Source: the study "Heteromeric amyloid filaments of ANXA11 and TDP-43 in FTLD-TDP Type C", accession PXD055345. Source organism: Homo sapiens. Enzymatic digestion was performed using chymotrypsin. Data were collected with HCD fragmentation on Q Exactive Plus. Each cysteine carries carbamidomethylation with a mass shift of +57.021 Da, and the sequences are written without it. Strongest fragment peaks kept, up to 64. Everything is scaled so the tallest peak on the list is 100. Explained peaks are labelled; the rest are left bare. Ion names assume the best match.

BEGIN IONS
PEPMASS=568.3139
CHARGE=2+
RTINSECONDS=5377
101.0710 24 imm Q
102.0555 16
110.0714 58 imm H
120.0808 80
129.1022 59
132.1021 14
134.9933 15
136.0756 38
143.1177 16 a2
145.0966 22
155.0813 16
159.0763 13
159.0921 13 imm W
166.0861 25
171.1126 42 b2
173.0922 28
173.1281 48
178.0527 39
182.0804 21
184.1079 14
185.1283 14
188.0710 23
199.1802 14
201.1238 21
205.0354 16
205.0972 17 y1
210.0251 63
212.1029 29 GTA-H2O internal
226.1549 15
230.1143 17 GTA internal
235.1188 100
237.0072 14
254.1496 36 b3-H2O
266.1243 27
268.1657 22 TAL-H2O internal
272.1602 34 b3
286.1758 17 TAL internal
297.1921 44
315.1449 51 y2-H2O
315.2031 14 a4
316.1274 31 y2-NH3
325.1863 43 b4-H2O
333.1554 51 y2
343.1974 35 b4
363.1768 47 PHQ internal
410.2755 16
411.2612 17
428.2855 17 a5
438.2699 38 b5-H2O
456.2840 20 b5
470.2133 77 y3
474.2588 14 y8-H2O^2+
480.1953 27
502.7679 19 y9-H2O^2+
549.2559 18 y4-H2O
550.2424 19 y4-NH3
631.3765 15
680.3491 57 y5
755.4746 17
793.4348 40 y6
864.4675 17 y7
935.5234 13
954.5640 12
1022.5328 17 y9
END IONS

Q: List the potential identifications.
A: LGTALLPHQW
Estimated confidence: confident, 99%

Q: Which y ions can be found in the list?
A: y1, y2, y3, y5, y6, y7 and y9.

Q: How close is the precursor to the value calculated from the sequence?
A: Against the calculated m/z of 568.3166, the error is -4.7 ppm.